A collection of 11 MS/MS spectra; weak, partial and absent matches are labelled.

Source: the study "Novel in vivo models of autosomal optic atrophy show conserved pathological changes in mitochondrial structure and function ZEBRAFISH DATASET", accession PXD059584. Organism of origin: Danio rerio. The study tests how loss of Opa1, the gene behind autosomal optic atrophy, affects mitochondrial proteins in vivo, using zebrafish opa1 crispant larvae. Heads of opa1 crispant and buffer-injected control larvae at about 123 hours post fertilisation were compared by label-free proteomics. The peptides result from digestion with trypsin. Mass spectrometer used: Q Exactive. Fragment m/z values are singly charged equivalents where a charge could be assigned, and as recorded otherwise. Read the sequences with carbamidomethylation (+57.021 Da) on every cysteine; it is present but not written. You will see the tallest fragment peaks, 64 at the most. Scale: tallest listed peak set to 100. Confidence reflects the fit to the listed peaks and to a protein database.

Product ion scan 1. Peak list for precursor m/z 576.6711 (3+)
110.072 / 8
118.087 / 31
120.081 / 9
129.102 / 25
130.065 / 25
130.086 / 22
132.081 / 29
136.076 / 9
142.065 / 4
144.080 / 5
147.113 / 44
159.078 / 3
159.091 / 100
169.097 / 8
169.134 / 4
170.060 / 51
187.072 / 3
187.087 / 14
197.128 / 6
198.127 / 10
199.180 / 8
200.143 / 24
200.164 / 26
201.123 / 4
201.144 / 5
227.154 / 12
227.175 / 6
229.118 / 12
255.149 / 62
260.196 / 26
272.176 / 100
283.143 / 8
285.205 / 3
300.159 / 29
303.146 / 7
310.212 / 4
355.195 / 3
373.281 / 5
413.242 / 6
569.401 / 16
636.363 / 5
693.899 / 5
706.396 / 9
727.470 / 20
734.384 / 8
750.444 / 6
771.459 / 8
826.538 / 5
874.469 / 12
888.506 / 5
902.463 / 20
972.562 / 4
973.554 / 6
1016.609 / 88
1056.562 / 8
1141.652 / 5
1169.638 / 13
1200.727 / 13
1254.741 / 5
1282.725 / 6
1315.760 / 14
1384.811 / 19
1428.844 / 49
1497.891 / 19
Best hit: WLLDALPAVGTPVIIK with a sodium ion in place of a proton (+21.982 Da); the site is not settled, probability 90%
Observed mass: 1726.991 Da
Fragment annotation:
y1-H2O	129.102
y1-NH3	130.086
y1	147.113
imm. W	159.091
y2	260.196
a2	272.176
y5^2	285.205
int PVI	310.212
int VGTP	355.195
y3	373.281
y5	569.401
y7	727.470
b6	734.384
y8	826.538
y13	1315.760
y14	1428.844

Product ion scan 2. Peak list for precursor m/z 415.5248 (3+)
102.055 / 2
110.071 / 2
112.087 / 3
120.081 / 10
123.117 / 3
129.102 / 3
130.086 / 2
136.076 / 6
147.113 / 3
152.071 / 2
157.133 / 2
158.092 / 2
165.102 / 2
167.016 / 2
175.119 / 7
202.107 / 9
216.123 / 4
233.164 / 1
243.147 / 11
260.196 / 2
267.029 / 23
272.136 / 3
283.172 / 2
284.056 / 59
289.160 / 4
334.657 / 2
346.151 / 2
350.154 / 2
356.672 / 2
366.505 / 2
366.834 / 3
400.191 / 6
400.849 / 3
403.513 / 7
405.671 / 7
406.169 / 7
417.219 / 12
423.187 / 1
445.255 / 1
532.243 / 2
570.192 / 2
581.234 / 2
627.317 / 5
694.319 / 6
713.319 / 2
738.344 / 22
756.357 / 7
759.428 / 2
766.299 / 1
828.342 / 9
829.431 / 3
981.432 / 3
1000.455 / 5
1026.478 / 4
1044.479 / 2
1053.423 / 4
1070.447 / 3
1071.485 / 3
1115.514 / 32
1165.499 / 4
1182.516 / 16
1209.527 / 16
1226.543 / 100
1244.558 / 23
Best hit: EAFTIIDQNR and a calcium ion in place of two protons (+37.947 Da), position not fixed by the fragments, probability 90%
Observed mass: 1243.553 Da
Fragment annotation:
a1	102.055
imm. R-NH3	112.087
imm. F	120.081
y1-NH3	158.092
y1	175.119
y2-NH3	272.136
y2	289.160
y3-NH3	400.191
y3	417.219
y4	570.192
b7	828.342
y8-H2O	1026.478
y8	1044.479
b9-NH3	1053.423
b9	1070.447
y9	1115.514
parent	1244.558

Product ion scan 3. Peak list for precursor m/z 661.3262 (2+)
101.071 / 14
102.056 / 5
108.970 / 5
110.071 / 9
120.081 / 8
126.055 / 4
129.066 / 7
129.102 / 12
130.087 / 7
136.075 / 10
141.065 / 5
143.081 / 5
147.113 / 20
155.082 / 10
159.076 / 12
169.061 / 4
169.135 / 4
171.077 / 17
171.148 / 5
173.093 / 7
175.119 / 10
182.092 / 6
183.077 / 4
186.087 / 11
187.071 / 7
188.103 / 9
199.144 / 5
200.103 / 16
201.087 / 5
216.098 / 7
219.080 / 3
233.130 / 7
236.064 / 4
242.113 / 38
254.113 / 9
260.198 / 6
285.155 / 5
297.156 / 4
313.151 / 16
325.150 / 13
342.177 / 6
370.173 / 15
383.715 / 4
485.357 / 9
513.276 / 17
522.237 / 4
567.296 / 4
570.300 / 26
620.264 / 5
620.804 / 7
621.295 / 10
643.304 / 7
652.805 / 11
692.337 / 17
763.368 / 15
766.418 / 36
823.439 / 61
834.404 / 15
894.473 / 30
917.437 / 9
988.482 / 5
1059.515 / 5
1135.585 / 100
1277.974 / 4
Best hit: GEP(+15.99)GAAGPVGPP(+15.99)GAR, probability 70%
Observed mass: 1320.638 Da
Fragment annotation:
int GA-CO	101.071
imm. E	102.056
int GA	129.066
int AA	143.081
int GP	155.082
a2	159.076
b2-H2O	169.061
int P(+15.99)G	171.077
y1	175.119
b2	187.071
int GAA	200.103
int P(+15.99)GA	242.113
int AAGP	297.156
int P(+15.99)GAA	313.151
int GPP(+15.99)G	325.150
int P(+15.99)GAAG	370.173
y8^2	383.715
y5	513.276
y6	570.300
parent-NH3^2	652.805
y8	766.418
y9	823.439
y10	894.473
y13	1135.585

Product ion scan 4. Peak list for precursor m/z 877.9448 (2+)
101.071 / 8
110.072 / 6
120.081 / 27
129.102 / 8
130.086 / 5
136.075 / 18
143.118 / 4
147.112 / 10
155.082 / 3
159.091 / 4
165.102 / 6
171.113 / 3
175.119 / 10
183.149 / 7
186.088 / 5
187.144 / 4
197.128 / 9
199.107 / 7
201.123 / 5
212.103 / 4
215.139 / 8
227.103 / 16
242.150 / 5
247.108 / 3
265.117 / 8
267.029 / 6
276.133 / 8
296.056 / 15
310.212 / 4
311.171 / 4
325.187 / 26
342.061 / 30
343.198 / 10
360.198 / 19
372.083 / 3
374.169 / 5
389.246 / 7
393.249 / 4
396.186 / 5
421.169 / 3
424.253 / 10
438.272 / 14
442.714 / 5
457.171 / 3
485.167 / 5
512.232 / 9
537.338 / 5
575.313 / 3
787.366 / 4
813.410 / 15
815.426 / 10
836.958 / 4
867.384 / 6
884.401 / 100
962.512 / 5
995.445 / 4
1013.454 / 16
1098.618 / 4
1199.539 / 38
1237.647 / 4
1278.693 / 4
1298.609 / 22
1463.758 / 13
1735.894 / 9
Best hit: GALTIVWEPPTNDGGAR with an M+1 precursor, probability 99%
Calculated monoisotopic mass: 1752.8795 Da; Share of listed intensity explained: 33%; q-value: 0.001; Observed mass: 1753.875 Da (M+1 peak); Order not shown by the fragments: G1-A2, P10-D13, G14-A16
Fragment annotation:
a2	101.071
imm. W	159.091
y1	175.119
int GGA	186.088
b3	242.150
b4-H2O	325.187
b4	343.198
y4	360.198
b5-H2O	438.272
y9^2	442.714
b6-H2O	537.338
y8	787.366
y15^2	813.410
y9-NH3	867.384
y10-H2O	995.445
y10	1013.454
y11	1199.539
y12	1298.609

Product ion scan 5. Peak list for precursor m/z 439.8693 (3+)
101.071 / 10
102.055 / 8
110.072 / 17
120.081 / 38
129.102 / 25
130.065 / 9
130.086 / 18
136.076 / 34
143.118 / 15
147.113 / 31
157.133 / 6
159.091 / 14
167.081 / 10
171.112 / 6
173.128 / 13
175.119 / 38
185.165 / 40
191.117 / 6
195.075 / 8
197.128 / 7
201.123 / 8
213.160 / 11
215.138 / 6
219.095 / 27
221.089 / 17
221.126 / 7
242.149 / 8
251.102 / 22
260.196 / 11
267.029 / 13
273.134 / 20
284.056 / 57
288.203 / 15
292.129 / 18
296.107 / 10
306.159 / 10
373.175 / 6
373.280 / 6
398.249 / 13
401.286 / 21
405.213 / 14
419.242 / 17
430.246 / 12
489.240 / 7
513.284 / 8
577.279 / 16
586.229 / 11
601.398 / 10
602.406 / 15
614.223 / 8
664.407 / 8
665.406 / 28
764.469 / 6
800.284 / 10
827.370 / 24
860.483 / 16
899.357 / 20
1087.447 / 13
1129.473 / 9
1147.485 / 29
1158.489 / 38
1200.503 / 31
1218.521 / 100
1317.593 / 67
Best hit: VAYNQVADIMR and a calcium ion in place of two protons (+37.947 Da), position not fixed by the fragments, probability 90%
Observed mass: 1316.586 Da
Fragment annotation:
imm. Q	101.071
imm. Y	136.076
a2	143.118
b2	171.112
y1	175.119
y2	306.159
y3	419.242
b8	899.357
y9-H2O	1129.473
y9	1147.485
y10-H2O	1200.503
y10	1218.521
parent	1317.593

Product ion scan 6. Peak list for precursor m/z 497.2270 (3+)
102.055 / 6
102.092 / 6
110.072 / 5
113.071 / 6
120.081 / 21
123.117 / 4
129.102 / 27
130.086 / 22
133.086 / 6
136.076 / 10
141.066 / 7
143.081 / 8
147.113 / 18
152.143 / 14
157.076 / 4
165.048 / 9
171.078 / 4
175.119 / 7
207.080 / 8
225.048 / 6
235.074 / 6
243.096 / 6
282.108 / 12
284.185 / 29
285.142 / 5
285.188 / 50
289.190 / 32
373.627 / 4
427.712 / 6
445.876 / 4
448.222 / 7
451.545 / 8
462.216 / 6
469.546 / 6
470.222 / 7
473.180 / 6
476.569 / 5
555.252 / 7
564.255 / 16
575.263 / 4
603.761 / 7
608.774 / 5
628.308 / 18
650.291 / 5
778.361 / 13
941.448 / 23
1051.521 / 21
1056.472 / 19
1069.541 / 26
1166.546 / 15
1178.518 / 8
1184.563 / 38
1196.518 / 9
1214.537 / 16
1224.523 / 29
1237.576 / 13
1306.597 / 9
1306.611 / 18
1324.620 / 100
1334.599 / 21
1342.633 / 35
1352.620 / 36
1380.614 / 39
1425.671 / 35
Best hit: none found
Observed mass: 1488.659 Da

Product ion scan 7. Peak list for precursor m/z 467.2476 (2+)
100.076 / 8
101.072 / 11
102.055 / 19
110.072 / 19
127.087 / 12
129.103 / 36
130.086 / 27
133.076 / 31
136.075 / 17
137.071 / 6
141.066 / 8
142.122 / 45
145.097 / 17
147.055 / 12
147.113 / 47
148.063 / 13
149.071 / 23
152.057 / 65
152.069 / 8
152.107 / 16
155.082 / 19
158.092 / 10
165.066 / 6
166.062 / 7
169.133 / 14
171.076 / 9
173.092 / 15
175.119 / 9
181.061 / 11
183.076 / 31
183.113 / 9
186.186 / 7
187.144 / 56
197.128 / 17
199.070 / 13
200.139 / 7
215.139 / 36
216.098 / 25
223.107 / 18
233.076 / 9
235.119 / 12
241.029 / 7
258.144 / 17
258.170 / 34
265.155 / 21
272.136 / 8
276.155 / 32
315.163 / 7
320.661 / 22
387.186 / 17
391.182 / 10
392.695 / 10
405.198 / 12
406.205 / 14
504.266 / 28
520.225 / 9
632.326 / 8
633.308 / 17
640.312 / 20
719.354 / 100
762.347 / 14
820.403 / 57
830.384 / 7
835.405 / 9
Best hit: LTSQVEEK, probability 99%
Calculated monoisotopic mass: 932.4815 Da; Share of listed intensity explained: 41%; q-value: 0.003; Observed mass: 932.481 Da; Order not shown by the fragments: none
Fragment annotation:
imm. Q	101.072
imm. E	102.055
y1-H2O	129.103
y1-NH3	130.086
y1	147.113
a2	187.144
b2-H2O	197.128
b2	215.139
y2-H2O	258.144
y2	276.155
y3-H2O	387.186
y3	405.198
y4	504.266
y5	632.326
y6	719.354
y7	820.403

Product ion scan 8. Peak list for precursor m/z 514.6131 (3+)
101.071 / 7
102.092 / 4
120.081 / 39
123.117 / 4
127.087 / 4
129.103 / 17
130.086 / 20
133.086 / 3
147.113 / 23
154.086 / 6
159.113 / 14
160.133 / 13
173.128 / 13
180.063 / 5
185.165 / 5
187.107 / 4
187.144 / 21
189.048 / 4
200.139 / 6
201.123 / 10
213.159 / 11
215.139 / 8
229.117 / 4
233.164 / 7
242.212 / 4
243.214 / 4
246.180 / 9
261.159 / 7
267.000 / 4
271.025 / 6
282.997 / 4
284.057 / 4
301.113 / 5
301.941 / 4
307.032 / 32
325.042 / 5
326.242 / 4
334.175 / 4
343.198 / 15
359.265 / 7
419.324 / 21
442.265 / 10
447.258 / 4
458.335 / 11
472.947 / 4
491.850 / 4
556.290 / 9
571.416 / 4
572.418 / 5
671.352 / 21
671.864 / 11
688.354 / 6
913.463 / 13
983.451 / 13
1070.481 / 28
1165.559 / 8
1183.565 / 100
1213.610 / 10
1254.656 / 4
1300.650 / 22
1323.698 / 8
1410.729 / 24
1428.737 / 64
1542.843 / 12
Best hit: LSSFIGAIAIGDLVK plus a calcium ion in place of two protons (+37.947 Da), site not determined, probability 35%
Observed mass: 1540.817 Da
Fragment annotation:
imm. F	120.081
y1-H2O	129.103
y1-NH3	130.086
y1	147.113
a2	173.128
int LV-CO	185.165
b2	201.123
int LV	213.159
int FI-CO	233.164
y2	246.180
int FI	261.159
y3	359.265
y13^2	671.352
b12-H2O	1165.559
b12	1183.565
y12	1254.656
y13-H2O	1323.698
y14-H2O	1410.729
y14	1428.737

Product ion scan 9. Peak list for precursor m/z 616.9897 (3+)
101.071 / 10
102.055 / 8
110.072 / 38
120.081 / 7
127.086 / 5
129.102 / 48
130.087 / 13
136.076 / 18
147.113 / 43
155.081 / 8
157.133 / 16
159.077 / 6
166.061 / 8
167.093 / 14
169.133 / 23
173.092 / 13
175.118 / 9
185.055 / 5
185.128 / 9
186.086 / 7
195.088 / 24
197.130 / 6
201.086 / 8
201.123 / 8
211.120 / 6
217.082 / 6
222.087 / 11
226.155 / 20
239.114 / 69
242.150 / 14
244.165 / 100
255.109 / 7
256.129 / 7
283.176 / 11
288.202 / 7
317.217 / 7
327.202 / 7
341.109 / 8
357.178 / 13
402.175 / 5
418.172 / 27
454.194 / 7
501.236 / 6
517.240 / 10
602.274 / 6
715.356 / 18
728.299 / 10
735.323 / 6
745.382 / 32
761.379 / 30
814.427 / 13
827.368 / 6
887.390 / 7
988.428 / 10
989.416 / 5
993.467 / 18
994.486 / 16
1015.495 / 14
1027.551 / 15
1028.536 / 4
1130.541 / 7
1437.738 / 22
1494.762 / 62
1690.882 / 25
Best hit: TGPVGPQGQPGKP(+15.99)GTEGLR, probability 35%
Observed mass: 1847.947 Da
Fragment annotation:
imm. Q	101.071
imm. E	102.055
b2	159.077
y1	175.118
b3	256.129
y2	288.202
y7	745.382
y10	1027.551
y14	1437.738
y15	1494.762
y17	1690.882

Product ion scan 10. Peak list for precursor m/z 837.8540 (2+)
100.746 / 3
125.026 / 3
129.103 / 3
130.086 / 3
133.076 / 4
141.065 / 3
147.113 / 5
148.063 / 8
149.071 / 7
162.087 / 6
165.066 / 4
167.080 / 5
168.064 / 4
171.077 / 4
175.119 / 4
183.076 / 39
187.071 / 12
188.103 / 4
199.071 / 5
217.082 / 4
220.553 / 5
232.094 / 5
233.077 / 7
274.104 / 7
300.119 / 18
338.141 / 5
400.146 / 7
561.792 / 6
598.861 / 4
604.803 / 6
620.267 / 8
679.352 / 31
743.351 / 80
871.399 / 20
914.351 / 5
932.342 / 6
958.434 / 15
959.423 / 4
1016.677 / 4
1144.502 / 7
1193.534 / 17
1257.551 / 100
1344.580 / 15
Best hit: GESGSP(+15.99)GESGAP(+15.99)GPM(+15.99)GPR, probability 45%; GESGSP(+15.99)GESGAP(+15.99)GPMGP(+15.99)R, probability 10%; GESGSP(+15.99)GESGAP(+15.99)GP(+15.99)MGPR, probability 10%
Observed mass: 1673.693 Da
Fragment annotation under the best match:
int P(+15.99)G	171.077
y1	175.119
b2	187.071
int ES-H2O	199.071
int ES	217.082
int SGS	232.094
b3	274.104
int P(+15.99)GE	300.119
b5-H2O	400.146
y13-H2O^2	620.267
y7-CH4SO	679.352
y7	743.351
y9	871.399
b11-H2O	914.351
b11	932.342
y10	958.434
y12	1144.502
y13	1257.551
y14	1344.580

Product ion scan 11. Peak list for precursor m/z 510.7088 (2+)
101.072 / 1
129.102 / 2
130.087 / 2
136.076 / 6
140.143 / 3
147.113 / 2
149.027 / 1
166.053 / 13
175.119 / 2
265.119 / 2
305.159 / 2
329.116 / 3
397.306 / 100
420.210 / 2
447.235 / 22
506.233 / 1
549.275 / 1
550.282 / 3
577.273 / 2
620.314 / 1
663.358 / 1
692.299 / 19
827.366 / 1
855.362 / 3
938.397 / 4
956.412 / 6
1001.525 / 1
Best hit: RGEYADYM(+15.99), probability 99%
Calculated monoisotopic mass: 1019.4018 Da; Share of listed intensity explained: 25%; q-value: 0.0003; Observed mass: 1019.403 Da; Peptide ends: one end was not made by the enzyme; Order not shown by the fragments: R1-Y4
Fragment annotation:
imm. Y	136.076
y1	166.053
y2-CH4SO	265.119
y2	329.116
b4	506.233
a5	549.275
b5	577.273
b6	692.299
a7	827.366
b7	855.362